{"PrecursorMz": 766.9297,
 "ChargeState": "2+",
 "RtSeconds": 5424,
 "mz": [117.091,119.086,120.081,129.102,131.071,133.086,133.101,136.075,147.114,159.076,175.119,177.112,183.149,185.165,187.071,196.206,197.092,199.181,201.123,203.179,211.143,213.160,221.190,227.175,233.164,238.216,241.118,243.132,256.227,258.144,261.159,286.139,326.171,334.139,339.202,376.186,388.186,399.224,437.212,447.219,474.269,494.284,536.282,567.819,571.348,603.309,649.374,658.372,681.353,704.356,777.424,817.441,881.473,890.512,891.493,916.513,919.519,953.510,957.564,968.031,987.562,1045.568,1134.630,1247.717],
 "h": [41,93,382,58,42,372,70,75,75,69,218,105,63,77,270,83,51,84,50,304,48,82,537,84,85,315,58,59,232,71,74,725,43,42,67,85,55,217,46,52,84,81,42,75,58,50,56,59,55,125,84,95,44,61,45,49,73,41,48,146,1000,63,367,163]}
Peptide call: DAVLFPIQIVFDR (firm)
Mods: none
Precursor mass error: +3.2 ppm
Matched intensity: 51%
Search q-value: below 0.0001
Order taken from the database: D1-A2, Q8-I9, F11-D12
Peak identities:
y1 +R 175.119
y3 +FD 437.212
y4 +V 536.282
y6 +QI 777.424
y7 +I 890.512
y8 +P 987.562
y8(2+) 494.284
y9 +F 1134.630
y9(2+) 567.819
y10 +L 1247.717
b2 +DA 187.071
b3 +V 286.139
b4 +L 399.224
a2 159.076
a3 258.144
internal-PI-28 183.149
internal-VL-28 185.165
internal-PI 211.143
internal-VL 213.160
internal-LF-28 233.164
internal-LF 261.159
internal-PIQ 339.202
Imm-F 120.081

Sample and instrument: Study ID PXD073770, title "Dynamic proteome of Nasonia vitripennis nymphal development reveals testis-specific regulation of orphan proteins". Species of origin: Nasonia vitripennis. The proteins were cleaved with trypsin. The instrument used was Q Exactive HF.